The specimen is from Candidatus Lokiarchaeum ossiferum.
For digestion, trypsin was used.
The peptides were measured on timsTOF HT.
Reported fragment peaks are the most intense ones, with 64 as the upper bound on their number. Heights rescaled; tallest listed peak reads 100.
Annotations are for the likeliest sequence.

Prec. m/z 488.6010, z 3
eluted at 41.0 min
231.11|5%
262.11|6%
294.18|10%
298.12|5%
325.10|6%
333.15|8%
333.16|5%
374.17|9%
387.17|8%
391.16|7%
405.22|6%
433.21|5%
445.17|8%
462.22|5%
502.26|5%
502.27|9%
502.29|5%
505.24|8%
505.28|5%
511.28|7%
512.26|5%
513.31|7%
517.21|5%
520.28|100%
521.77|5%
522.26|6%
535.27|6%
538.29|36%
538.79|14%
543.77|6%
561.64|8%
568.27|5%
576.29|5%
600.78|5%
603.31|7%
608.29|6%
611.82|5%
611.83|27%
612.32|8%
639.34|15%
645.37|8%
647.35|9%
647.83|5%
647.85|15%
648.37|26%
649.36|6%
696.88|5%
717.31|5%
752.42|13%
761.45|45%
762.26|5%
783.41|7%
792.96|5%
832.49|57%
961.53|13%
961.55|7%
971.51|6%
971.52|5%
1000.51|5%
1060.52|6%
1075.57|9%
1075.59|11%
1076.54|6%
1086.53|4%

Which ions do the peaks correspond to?
y4 = 520.28, y7 = 832.49, y6 = 761.45, y9^2 = 538.29, y10^2 = 611.83, y5 = 648.37, y8 = 961.53, y9 = 1075.59, y2 = 294.18, y11^2 = 647.35, y4-18 = 502.27, int PEF = 374.17, int FNE = 391.16, y10-17^2 = 603.31, y3-18 = 405.22, y12^2 = 696.88, int AFN = 333.16

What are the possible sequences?
AVAFNEALKPEFK
Confidence: 99%